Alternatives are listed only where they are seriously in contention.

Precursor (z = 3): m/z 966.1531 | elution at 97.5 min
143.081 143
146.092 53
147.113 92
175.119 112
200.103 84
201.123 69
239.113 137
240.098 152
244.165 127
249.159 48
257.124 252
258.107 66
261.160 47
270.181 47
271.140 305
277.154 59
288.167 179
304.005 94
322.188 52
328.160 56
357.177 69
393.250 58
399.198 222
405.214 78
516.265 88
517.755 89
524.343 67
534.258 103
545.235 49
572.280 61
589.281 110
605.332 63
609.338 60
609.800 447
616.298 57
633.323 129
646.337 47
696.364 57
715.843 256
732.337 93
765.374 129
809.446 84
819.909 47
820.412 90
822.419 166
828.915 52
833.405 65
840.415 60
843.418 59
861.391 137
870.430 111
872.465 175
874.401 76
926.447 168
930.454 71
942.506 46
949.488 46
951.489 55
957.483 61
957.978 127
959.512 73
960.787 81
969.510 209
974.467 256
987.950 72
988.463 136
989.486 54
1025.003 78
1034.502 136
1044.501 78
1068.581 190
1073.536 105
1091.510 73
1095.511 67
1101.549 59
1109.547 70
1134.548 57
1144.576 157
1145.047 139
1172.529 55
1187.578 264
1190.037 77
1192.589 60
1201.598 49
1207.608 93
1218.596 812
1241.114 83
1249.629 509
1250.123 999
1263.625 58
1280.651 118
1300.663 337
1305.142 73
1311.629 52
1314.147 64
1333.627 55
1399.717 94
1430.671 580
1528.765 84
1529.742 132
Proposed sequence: AAQQPLSLLGC[Carbamidomethyl]EVVPDPSPDHLYSFR
Estimated probability: 99%
Modifications: carbamidomethylation on C11 | Precursor error: +5.2 ppm | Neutral mass: 2895.437 Da | Order not fixed by the main ion series: P5-L6, G10-V13, P17-S18, P19-D20, H21-L22, Y23-S24
Annotated peaks: y22(2+) iso1 (1250.123), y10 (1218.596), y12 (1430.671), y22(2+) (1249.629), y10(2+) (609.800), b3 (271.140), y12(2+) (715.843), b4 (399.198), y6 (822.419), y20(2+) (1144.576), b2 (143.081), y8 (1034.502), y13 (1529.742), y13(2+) (765.374), y1 (175.119), y15-H2O(2+) (870.430), y8(2+) (517.755), b8 (809.446), y22-NH3(2+) (1241.114), y18(2+) (1044.501), y23-NH3(2+) (1305.142), y17(2+) (987.950), int. PLSLL (524.343), y4 (572.280), b6 (609.338), y21-NH3(2+) (1192.589), b7 (696.364), int. AQQ (328.160), y11 (1333.627), y2 (322.188)

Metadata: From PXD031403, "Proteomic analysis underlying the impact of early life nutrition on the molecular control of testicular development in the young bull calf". This one is from Bos taurus. Digestion: trypsin. The measurements used Q Exactive as the mass spectrometer and HCD for fragmentation.